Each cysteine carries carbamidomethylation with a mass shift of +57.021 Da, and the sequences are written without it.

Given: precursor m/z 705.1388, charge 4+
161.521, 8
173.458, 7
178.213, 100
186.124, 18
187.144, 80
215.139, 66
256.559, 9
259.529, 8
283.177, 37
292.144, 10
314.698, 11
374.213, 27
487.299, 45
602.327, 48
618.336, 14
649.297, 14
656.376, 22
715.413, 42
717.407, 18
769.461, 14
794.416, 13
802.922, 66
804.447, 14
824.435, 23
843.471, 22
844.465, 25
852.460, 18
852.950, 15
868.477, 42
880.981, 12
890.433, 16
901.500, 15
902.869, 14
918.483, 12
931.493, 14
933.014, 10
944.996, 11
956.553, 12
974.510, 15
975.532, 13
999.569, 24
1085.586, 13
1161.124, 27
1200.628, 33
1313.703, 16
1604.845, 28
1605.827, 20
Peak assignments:
mz,ion
374.213,y3
487.299,y4
602.327,y5
715.413,y6
843.471,y7
956.553,y8
1085.586,y9
1200.628,y10
1313.703,y11
1604.845,y14
802.922,y14(2+)
852.460,y15(2+)
974.510,y17(2+)
1161.124,y20(2+)
868.477,y23(3+)
215.139,b2
931.493,b17(2+)
794.416,y14-17(2+)
187.144,a2
186.124,int(GK)
283.177,int(PGK)
618.336,int(PYILM)
649.297,int(PGHLDE)
656.376,int(PGKPYI)
Leading candidate: ITPGKPYILMVPGHLDEIQLDIQAR (prob. 99%)
Explained intensity: 64%
Backbone bonds with an ion: 14 of 24
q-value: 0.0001
Protein: Uncharacterized protein (LOC721200, A0A1D5Q2R8)
Protein positions: 244-268
Protein's organism: Macaca mulatta
Observed mass: 2816.526 Da
Stretches of unproven order: I1-T2, P3-K5, P6-I8, L9-M10, P12-H14, Q23-R25

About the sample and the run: Derived from Macaca mulatta. Recorded for this sample: material: depleted plasma; health: cortical injury of primary motor cortex; time: 14 days after injury (before second infusion). For digestion, trypsin was used. Measured on Orbitrap Fusion Lumos (HCD).